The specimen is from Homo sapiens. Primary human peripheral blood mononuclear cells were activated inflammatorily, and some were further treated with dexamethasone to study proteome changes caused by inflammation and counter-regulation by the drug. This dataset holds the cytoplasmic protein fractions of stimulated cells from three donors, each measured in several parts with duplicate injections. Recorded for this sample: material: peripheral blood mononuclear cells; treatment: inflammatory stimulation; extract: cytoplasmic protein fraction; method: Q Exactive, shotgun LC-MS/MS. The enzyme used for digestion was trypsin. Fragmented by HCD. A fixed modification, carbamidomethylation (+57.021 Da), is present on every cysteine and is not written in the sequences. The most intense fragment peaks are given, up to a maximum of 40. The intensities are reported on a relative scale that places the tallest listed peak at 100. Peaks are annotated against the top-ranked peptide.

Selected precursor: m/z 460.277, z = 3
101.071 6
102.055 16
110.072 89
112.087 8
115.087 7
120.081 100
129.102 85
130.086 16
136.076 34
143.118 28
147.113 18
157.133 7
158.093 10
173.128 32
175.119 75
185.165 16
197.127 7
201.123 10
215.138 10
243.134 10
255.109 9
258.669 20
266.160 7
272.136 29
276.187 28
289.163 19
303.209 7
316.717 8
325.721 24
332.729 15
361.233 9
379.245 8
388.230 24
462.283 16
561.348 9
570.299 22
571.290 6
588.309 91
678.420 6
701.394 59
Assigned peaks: 175.119 [y(1)], 289.163 [y(2)], 388.230 [y(3)], 588.309 [y(5)], 701.394 [y(6)], 266.160 [b(2)], 379.245 [b(3)], 158.093 [y(1)-NH3], 272.136 [y(2)-NH3], 570.299 [y(5)-H2O], 361.233 [b(3)-H2O], 462.283 [b(4)-H2O], 561.348 [b(5)-H2O], 173.128 [internal TV-CO], 197.127 [internal LT-H2O], 201.123 [internal TV], 215.138 [internal LT], 243.134 [internal LE], 102.055 [E immonium], 110.072 [H immonium], 112.087 [R-NH3 immonium]
Putative peptide: HKLTVVLEAVNR 99%
PTMs: none
Molecular formula: C61H107N19O17
Monoisotopic mass: 1377.8092 Da
Bond coverage: 7 of 11
Source protein: Gamma-parvin (PARVG, Q9HBI0)
Protein positions: 104-115
Species: Homo sapiens
Measured neutral mass: 1377.809 Da
Order not shown by the fragments: H1-K2, T4-V6, E8-A9